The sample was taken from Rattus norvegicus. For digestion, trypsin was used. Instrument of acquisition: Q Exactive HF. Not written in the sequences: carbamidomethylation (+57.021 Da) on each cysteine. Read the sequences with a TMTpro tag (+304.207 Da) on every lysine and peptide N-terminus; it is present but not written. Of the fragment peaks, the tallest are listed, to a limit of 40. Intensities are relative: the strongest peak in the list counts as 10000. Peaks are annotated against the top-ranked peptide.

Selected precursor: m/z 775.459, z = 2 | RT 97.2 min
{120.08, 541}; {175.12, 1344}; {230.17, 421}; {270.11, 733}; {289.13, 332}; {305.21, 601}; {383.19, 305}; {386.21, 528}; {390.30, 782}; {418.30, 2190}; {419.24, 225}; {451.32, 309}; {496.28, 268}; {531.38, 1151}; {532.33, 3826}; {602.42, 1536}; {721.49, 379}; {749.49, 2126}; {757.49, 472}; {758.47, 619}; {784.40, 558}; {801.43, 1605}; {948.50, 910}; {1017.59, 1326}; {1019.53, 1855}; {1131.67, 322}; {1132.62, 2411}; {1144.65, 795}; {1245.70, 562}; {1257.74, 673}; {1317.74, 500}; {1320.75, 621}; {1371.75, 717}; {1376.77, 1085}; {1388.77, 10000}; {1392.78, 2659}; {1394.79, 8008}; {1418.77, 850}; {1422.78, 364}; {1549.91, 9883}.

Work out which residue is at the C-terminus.
Arginine (R)

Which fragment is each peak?
120.08 [immonium F], 175.12 [y(1)+], 270.11 [PGD internal], 289.13 [y(2)-NH3+], 305.21 [intact tag], 383.19 [PGDI internal], 390.30 [a(1)+], 418.30 [b(1)+], 419.24 [y(3)+], 496.28 [PGDIL internal], 531.38 [b(2)+], 532.33 [y(4)+], 602.42 [b(3)+], 721.49 [a(4)+], 749.49 [b(4)+], 784.40 [y(7)-NH3+], 801.43 [y(7)+], 948.50 [y(8)+], 1019.53 [y(9)+], 1131.67 [b(8)+], 1132.62 [y(10)+], 1549.91 [parent+]

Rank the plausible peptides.
LIAFPGDILMR [very strong]

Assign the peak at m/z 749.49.
m/z 749.49 is b(4)+: the first 4 residues (LIAF), charge 1+.

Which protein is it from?
Excitatory amino acid transporter 2 (Slc1a2, P31596), residues 77 to 87 (other genes whose proteins hold it: 4).

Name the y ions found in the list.
y1, y3, y4, y7, y8, y9 and y10.